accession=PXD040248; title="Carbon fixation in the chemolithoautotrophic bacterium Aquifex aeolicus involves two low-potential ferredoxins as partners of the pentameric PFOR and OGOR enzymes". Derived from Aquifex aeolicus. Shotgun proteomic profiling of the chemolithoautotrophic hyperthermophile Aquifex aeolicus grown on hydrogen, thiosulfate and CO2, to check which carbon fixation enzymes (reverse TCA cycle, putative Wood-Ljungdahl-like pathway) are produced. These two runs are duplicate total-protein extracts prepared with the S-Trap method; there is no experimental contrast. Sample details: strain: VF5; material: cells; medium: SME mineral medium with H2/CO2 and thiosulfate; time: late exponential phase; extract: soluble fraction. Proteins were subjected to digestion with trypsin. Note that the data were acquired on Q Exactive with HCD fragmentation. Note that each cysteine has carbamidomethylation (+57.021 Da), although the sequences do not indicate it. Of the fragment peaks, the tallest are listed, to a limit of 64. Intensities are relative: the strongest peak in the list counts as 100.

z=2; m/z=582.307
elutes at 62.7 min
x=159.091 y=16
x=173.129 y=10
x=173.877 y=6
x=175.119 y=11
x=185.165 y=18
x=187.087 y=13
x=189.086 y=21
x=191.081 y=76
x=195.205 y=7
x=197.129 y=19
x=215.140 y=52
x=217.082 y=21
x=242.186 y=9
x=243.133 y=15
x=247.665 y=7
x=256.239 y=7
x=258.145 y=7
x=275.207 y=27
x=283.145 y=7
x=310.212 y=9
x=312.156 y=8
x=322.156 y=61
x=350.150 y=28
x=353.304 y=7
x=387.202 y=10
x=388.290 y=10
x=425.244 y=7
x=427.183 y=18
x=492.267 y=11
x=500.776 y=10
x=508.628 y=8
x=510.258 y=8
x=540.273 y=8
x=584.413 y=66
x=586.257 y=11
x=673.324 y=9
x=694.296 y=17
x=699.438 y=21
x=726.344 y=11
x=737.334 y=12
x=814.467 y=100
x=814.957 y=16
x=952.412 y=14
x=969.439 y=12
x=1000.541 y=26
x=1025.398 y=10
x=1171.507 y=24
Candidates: {"YWDDPVIKK": "secure, 99%"}
Mods: none | Chemical formula: C56H82N12O15 | Theoretical neutral mass: 1162.6023 Da | Cleavages seen: 6 of 8 | Protein: Phosphate-binding protein (pstS, O67815) | Location: 131-139 | Protein's organism: Aquifex aeolicus | Order not shown by the fragments: P5-V6
Peak labels:
Imm-W	159.091
int. PV	197.129
int. IK	242.186
y2	275.207
int. PVI	310.212
int. DPV	312.156
a2	322.156
b2	350.150
y3	388.290
int. DDPV	427.183
y8-NH3^2	492.267
y8^2	500.776
y5	584.413
y6	699.438
y7	814.467
y8	1000.541